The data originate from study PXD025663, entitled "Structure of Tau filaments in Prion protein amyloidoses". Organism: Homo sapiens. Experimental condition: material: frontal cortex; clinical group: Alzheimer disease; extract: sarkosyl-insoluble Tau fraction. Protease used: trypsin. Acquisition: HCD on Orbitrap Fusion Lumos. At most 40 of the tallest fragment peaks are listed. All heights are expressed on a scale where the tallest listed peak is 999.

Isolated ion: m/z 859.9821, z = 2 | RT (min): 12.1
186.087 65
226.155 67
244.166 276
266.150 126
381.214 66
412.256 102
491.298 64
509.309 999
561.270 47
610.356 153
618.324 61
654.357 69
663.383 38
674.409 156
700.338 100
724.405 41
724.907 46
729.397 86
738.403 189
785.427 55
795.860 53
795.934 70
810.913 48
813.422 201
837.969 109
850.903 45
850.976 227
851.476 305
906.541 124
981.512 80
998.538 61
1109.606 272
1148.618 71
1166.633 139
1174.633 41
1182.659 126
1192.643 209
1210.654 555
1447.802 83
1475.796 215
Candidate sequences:
- GQAN(+0.98)ATRIPAKTPPAPK: 95%
PTMs: deamidation on N4; Bond coverage: 9 of 16; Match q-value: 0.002; Source protein: Microtubule-associated protein tau (MAPT, P10636); Position in protein: 481-497; Neutral mass: 1717.950 Da; Residues the ladder does not order: G1-Q2, A3-N4, A5-R7, P9-A10, P14-A15, P16-K17
Fragment annotation:
186.087 65 b2
226.155 67 y2-H2O
244.166 276 y2
266.150 126 int PPA
381.214 66 ?
412.256 102 y4
491.298 64 ?
509.309 999 y5
561.270 47 ?
610.356 153 y6
618.324 61 ?
654.357 69 b13^2+
663.383 38 ?
674.409 156 y13^2+
700.338 100 b7
724.405 41 ?
724.907 46 ?
729.397 86 b15-H2O^2+
738.403 189 b15^2+
785.427 55 a8
795.860 53 ?
795.934 70 ?
810.913 48 ?
813.422 201 b8
837.969 109 ?
850.903 45 ?
850.976 227 prec-H2O^2+
851.476 305 prec-NH3^2+
906.541 124 y9
981.512 80 b10
998.538 61 ?
1109.606 272 b11
1148.618 71 ?
1166.633 139 ?
1174.633 41 ?
1182.659 126 a12
1192.643 209 b12-H2O
1210.654 555 b12
1447.802 83 a15
1475.796 215 b15